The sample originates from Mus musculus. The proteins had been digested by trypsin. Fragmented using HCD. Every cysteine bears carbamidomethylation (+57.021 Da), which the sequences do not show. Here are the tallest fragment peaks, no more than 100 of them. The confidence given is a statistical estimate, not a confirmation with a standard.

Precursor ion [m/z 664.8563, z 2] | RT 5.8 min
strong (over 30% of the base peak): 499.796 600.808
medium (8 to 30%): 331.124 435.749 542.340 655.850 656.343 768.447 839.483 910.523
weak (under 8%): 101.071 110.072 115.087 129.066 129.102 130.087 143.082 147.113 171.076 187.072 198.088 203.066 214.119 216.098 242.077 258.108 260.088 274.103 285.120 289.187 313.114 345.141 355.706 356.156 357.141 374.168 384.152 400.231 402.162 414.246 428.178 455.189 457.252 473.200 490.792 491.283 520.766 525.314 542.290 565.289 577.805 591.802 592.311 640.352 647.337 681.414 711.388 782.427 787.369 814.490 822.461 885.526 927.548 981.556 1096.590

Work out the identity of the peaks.
101.071	a2
115.087	internal AA-CO
129.066	b2
129.102	y1-H2O
130.087	y1-NH3
143.082	internal AA
147.113	y1
187.072	internal DA
198.088	b3-H2O
203.066	internal SD
214.119	internal AAA
216.098	b3
242.077	internal GSD-H2O
258.108	internal DAA
260.088	internal GSD
274.103	internal SDA
289.187	y3
313.114	b4-H2O
331.124	b4
345.141	internal SDAA
374.168	a5
384.152	b5-H2O
402.162	b5
455.189	b6-H2O
473.200	b6
490.792	y10-H2O++
491.283	y10-NH3++
499.796	y10++
520.766	b11++
525.314	y5-NH3
542.340	y5
591.802	b13++
592.311	y12-NH3++
655.850	precursor-H2O++
656.343	precursor-NH3++
681.414	y6-NH3
768.447	y7-NH3
787.369	b9
839.483	y8-NH3
910.523	y9-NH3
927.548	y9
981.556	y10-NH3
1096.590	y11-NH3

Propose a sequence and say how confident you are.
1. AGSDAAASRPRAAK (confidence 0.99)